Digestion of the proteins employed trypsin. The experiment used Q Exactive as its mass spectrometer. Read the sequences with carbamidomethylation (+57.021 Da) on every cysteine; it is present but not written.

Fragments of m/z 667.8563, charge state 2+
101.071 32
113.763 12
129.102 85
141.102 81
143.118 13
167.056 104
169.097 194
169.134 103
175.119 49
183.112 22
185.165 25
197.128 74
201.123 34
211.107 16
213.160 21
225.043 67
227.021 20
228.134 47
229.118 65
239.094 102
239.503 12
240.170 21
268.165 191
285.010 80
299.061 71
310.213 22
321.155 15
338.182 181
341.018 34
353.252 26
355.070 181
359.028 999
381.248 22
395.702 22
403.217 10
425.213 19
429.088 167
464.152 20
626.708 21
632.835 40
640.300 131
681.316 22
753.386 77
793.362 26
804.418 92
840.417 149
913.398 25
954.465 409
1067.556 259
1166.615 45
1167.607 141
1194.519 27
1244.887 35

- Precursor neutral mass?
  Applying (m/z − 1.00728) × 2 yields 1333.698 Da.

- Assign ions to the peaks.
  101.071 Imm-Q, 141.102 a2+, 169.097 b2+, 175.119 y1+, 240.170 a3+, 268.165 b3+, 310.213 int. PVI, 321.155 y2-NH3+, 338.182 y2+, 353.252 a4+, 381.248 b4+, 425.213 y3+, 640.300 y5+, 753.386 y6+, 840.417 y7+, 954.465 y8+, 1067.556 y9+, 1166.615 y10+

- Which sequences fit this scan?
  APVINSISQSYR (0.99)

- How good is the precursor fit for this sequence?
  Calc. m/z 667.8568, error -0.7 ppm.

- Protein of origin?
  Glutactin (Glt, P33438), residues 460 to 471.

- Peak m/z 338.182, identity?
  The ion at m/z 338.182 is y2+, corresponding to the last 2 residues (YR), charge 1+.

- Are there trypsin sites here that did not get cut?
  Zero missed sites.